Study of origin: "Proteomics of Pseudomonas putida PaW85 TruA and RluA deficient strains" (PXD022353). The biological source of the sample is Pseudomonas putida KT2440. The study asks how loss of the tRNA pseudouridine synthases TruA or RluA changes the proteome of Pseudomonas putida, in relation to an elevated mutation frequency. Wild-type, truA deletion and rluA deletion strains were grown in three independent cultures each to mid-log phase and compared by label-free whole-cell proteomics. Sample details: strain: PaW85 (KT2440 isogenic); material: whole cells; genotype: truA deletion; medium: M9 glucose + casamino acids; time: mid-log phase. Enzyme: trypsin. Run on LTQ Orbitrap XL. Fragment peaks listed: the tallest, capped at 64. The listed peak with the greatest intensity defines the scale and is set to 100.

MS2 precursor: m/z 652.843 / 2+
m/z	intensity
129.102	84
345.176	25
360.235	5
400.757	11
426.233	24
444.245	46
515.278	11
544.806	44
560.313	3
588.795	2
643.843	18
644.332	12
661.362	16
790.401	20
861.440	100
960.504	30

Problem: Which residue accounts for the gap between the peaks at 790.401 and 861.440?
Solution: Gap: 71.039 | Match: alanine (A) | Residue mass: 71.037

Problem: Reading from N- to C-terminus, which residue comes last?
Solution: Lysine [K].

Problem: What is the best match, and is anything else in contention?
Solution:
- TDKVAETAEGRK (confidence 99%)

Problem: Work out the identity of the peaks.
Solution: 861.440 (y8); 129.102 (y1-H2O); 444.245 (b4); 544.806 (y10++); 960.504 (y9); 345.176 (b3); 426.233 (b4-H2O); 790.401 (y7); 643.843 (precursor-H2O++); 661.362 (y6); 515.278 (b5); 360.235 (y3); 560.313 (y5)

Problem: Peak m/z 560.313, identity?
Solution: It is y5 at m/z 560.313: the last 5 residues (AEGRK), charge 1+.

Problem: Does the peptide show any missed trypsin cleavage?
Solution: The count is 2, after K3 and R11.

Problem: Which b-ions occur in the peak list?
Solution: b3, b4 and b5.